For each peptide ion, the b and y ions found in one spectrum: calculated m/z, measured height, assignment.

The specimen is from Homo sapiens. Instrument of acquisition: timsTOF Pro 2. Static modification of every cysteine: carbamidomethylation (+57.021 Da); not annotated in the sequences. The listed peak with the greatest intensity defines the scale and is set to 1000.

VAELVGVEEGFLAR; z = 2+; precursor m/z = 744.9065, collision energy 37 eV
"300.155","1000" b3
"569.329","946" b6
"413.239","893" b4
"920.484","708" y8
"512.308","673" b5
"563.330","667" y5
"977.505","512" y9
"797.440","500" b8
"821.415","494" y7
"1189.658","399" y11
"1076.573","274" y10
"983.504","83" b10

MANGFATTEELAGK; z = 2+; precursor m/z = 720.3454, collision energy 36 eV
"388.255","1000" y4
"848.436","746" y8
"1237.606","517" y12
"275.171","500" y3
"1123.563","432" y11
"592.255","407" b6
"747.388","385" y7
"1066.542","377" y10
"919.473","280" y9
"693.302","263" b7

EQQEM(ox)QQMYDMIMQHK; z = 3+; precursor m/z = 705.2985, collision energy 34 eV
"787.395","1000" y6
"928.894","905" y14++
"258.108","872" b2
"598.767","866" y9++
"662.245","805" b5
"726.825","765" y11++
"543.271","687" y4
"902.422","486" y7
"1065.486","291" y8

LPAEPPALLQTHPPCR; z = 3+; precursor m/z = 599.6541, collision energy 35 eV
"529.255","1000" y4
"693.869","745" y12++
"842.435","606" y15++
"666.314","552" y5
"596.816","516" y10++
"411.224","421" b4
"333.661","396" y5++
"645.343","371" y11++
"432.202","326" y3
"504.756","312" y8++
"793.909","307" y14++
"789.451","238" b8
"1008.504","227" y8
"634.854","219" b12++
"282.181","175" b3
"895.420","173" y7
"508.277","171" b5
"1289.678","168" y11
"902.535","164" b9
"1030.593","164" b10
"767.362","162" y6
"676.366","130" b7
"1192.625","126" y10

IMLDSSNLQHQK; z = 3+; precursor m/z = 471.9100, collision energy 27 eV
"585.299","1000" y10++
"941.480","644" y8
"471.244","586" y8++
"650.819","577" y11++
"528.757","567" y9++
"653.373","554" y5
"854.448","544" y7
"540.289","506" y4
"427.728","465" y7++
"412.230","427" y3
"767.416","322" y6
"275.171","258" y2
"1056.507","201" y9
"1169.591","118" y10
"245.132","35" b2

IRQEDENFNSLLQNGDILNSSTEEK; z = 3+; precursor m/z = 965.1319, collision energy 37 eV
"673.820","1000" b11++
"516.741","822" b8++
"774.381","788" y14++
"937.437","782" b16++
"1306.612","776" y12
"405.198","747" y3
"794.392","712" b13++
"730.362","707" b12++
"1184.051","701" y21++
"617.278","678" b10++
"680.310","661" y6
"506.246","621" y4
"851.413","609" b14++
"1194.575","598" b21++
"1309.620","592" b23++
"276.155","558" y2
"1135.548","558" y10
"879.924","546" b15++
"885.406","546" b7
"1459.718","540" b12
"593.278","483" y5
"794.353","471" y7
"1032.474","443" b8
"993.979","379" b17++
"1587.776","345" b13
"907.437","322" y8
"1020.521","264" y9
"1192.569","236" y11
"653.810","178" y12++
"717.839","161" y13++

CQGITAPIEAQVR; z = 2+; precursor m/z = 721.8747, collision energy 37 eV
"812.462","1000" y7
"346.118","719" b3
"473.283","553" y4
"631.287","526" b6
"984.547","476" y9
"560.250","389" b5
"883.500","376" y8
"289.096","340" b2
"602.326","316" y5
"459.202","293" b4
"1154.653","202" y11
"728.340","152" b7
"841.424","146" b8
"1097.631","144" y10
"715.410","45" y6

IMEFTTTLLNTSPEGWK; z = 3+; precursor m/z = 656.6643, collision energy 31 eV
"616.309","1000" y5
"918.432","652" y8
"374.174","551" b3
"390.214","551" y3
"824.386","522" b7
"703.341","507" y6
"804.389","473" y7
"1245.647","382" y11
"937.470","251" b8

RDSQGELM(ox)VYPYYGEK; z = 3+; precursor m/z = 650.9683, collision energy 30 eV
"467.208","1000" b8++
"919.420","951" y7
"756.356","802" y6
"786.374","742" b7
"673.290","604" b6
"659.304","533" y5
"544.247","494" b5
"933.409","374" b8
"1032.478","319" b9
"1018.488","192" y8
"496.240","165" y4

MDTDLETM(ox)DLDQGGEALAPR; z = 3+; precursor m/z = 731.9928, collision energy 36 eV
"770.416","1000" y8
"343.209","917" y3
"745.351","743" y14++
"463.149","638" b4
"527.330","551" y5
"456.293","540" y4
"694.827","529" y13++
"806.324","464" b7
"705.276","449" b6
"576.233","446" b5
"1068.386","442" b9
"656.373","370" y6
"713.394","312" y7
"1013.501","304" y10
"898.474","290" y9
"1126.585","196" y11
"1296.497","181" b11

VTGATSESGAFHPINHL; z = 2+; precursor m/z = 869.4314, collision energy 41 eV
"1092.558","1000" y10
"593.341","651" y5
"1221.601","544" y11
"646.304","521" b7
"269.161","237" y2